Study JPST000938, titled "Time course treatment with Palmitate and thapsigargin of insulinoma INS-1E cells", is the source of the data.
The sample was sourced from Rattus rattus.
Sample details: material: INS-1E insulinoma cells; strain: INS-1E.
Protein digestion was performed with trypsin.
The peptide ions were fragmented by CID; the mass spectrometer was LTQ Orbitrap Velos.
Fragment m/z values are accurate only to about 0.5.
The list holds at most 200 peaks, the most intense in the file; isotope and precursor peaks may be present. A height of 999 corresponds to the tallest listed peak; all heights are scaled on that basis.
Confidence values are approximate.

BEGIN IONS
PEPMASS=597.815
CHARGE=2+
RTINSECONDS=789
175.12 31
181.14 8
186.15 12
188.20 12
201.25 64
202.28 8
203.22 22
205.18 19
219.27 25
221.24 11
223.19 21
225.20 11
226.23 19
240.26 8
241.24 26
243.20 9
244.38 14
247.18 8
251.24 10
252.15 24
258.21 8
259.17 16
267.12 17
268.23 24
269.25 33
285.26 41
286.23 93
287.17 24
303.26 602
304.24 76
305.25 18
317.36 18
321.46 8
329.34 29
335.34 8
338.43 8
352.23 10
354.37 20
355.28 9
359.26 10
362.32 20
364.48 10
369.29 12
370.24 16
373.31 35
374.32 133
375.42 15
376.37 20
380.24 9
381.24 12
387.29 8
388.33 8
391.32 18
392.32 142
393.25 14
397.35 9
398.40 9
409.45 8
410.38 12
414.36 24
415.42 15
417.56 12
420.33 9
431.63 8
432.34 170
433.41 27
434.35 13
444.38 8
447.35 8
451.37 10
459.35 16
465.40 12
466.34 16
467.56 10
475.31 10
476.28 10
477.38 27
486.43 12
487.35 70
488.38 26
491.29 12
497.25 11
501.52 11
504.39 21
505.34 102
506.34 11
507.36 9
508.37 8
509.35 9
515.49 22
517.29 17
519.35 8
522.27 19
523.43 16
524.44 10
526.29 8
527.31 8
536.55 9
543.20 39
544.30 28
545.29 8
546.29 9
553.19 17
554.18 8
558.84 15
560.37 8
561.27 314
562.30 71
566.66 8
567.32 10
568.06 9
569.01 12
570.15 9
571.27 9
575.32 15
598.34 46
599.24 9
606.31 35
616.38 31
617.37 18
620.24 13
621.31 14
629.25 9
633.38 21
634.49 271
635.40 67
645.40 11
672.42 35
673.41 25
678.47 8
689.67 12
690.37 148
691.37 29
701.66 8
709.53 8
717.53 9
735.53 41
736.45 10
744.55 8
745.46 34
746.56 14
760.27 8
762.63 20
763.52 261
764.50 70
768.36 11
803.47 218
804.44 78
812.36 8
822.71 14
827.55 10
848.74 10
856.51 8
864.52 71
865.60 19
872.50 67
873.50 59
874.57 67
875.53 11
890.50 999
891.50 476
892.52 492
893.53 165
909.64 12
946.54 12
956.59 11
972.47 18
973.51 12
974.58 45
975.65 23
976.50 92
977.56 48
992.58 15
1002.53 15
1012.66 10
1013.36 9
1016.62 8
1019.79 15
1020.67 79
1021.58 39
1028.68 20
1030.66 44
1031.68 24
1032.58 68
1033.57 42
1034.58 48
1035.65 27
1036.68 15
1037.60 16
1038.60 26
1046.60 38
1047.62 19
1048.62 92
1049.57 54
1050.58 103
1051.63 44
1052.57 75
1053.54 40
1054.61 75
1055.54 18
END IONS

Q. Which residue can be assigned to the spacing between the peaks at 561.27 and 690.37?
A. The residue mass of glutamate (E) is 129.04, which matches the gap of 129.10.

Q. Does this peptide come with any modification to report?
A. Yes, this peptide carries an iTRAQ 8-plex tag on the N-terminus.

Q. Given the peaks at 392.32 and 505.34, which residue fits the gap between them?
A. It works out to 113.02, which fits leucine or isoleucine (L/I) (residue mass 113.08).

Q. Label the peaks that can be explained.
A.
y1 175.12
y2 303.26
y3 432.34
y4 561.27
y5 690.37
y6 803.47
b1 392.32
b2 505.34
b3 634.49
b4 763.52
b5 892.52
b6 1020.67
y2-H2O 285.26
y2-NH3 286.23
y3-H2O 414.36
y5-H2O 672.42
b2-H2O 487.35
b3-H2O 616.38
b4-H2O 745.46
b5-H2O 874.57
a2 477.38
a4 735.53
a5 864.52
b1 13C 393.25
y3 13C 433.41
b2 13C 506.34
y4 13C 562.30
b3 13C 635.40
y5 13C 691.37
b4-H2O 13C 746.56
b4 13C 764.50
y6 13C 804.44
b5-H2O 13C 875.53
b5 13C 893.53
b6 13C 1021.58

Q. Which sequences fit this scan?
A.
1. (itraq8)-SLEEEQR | 99%

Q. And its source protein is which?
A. Rho guanine nucleotide exchange factor 7 (Arhgef7, O55043, Rattus norvegicus), residues 614 to 620.

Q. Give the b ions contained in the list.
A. b1, b2, b3, b4, b5 and b6.

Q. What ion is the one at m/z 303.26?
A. At m/z 303.26 the ion is y2, which denotes the last 2 residues (QR), charge 1+.